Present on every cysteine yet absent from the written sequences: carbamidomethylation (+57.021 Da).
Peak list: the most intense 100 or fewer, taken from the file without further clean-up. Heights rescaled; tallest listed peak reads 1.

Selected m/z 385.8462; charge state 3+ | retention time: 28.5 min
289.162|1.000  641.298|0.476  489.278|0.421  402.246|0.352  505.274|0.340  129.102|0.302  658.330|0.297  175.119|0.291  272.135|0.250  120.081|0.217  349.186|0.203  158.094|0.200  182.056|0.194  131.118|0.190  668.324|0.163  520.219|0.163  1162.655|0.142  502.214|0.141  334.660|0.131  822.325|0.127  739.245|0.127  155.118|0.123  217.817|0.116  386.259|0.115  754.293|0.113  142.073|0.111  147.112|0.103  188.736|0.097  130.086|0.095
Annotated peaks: y1 +R 175.119, y3 +GG 289.162, y4 +L 402.246, y5 +S 489.278, b2 +DR 272.135, b4 +M[+15.9949]T 520.219, b6 +M[+15.9949]S 754.293, y1-NH3 158.094
Sequence: DRM[+15.9949]TM[+15.9949]SLGGR [99%]
Molecular formula: C43H78N16O17S2 | Theoretical neutral mass: 1154.5172 Da | Precursor mass error: -0.4 ppm | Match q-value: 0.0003 | Precursor neutral mass: 1154.517 Da | Stretches of unproven order: D1-R2, M3-T4

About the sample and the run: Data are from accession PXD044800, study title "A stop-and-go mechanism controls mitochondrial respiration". Sample organism: Saccharomyces cerevisiae. Recorded for this sample: material: mitochondria. Proteolysis: trypsin. Mass spectrometer used: Orbitrap Exploris 480.